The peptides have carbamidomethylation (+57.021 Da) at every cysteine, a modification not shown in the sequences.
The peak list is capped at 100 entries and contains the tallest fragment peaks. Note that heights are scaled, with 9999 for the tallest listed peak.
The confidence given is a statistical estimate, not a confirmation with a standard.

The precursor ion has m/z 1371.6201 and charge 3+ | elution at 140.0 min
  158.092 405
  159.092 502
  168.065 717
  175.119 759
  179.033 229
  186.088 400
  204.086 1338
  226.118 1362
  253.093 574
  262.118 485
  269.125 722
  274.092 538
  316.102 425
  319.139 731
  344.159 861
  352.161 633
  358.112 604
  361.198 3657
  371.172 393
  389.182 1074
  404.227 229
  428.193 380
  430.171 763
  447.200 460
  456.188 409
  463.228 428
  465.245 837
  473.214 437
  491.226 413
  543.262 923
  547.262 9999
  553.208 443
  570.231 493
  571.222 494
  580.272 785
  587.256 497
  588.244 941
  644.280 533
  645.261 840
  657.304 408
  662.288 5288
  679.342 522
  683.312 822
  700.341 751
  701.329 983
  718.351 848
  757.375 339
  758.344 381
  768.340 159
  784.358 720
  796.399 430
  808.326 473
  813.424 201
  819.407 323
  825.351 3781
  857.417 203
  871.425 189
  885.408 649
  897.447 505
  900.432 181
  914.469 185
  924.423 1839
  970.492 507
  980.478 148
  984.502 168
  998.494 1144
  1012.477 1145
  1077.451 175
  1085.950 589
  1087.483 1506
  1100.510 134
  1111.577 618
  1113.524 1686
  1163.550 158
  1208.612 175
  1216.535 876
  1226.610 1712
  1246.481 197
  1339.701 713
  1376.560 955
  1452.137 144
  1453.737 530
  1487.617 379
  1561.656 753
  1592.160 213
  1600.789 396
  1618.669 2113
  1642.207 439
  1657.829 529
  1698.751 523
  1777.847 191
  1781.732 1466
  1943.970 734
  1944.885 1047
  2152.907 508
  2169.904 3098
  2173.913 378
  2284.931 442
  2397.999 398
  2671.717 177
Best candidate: GTQGFNILTGEFVDHVLDPQYYGGQCEYVYN(+0.98)GEWR, probability 99%
Monoisotopic mass: 4111.8323 Da
Matched intensity: 67%
Bonds covered: 18 of 34
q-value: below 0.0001
Protein: Complement component C8 alpha chain (c8a, A0A1S3LZ65)
Position in protein: 184-218
Species: Salmo salar
Residues whose order the peaks leave open: G1-G4, N6-I7, L8-V16, P19-Y21, G24-Q25, G32-E33
Peak annotations: 158.092 is y1-NH3 | 159.092 is Imm-W | 175.119 is y1 | 186.088 is internal QG | 226.118 is internal PQ | 253.093 is internal DH | 262.118 is internal FN | 269.125 is b3-H2O | 319.139 is internal GFN | 344.159 is b4 | 352.161 is internal VDH | 361.198 is y2 | 389.182 is internal PQY | 447.200 is internal QGFN | 463.228 is a5 | 465.245 is internal DHVL | 473.214 is b5-H2O | 491.226 is b5 | 547.262 is y4 | 587.256 is b6-H2O | 588.244 is b6-NH3 | 644.280 is y5-H2O | 645.261 is y5-NH3 | 662.288 is y5 | 700.341 is b7-H2O | 701.329 is b7-NH3 | 718.351 is b7 | 808.326 is y6-NH3 | 813.424 is b8-H2O | 825.351 is y6 | 914.469 is b9-H2O | 924.423 is y7 | 1012.477 is b19-NH3²⁺ | 1087.483 is y8 | 1216.535 is y9 | 1376.560 is y10 | 1487.617 is y11-NH3 | 1561.656 is y12 | 1618.669 is y13 | 1781.732 is y14 | 1943.970 is b18 | 2152.907 is y17-NH3 | 2169.904 is y17 | 2284.931 is y18 | 2397.999 is y19

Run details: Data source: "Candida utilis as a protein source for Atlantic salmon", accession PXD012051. Source species: Salmo salar. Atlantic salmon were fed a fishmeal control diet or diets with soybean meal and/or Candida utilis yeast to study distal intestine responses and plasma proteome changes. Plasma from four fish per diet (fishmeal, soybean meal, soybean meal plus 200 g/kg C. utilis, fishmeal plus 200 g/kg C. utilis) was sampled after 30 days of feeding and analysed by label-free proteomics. Experimental condition: material: blood plasma. The proteins were cleaved with trypsin. These spectra were measured on Q Exactive.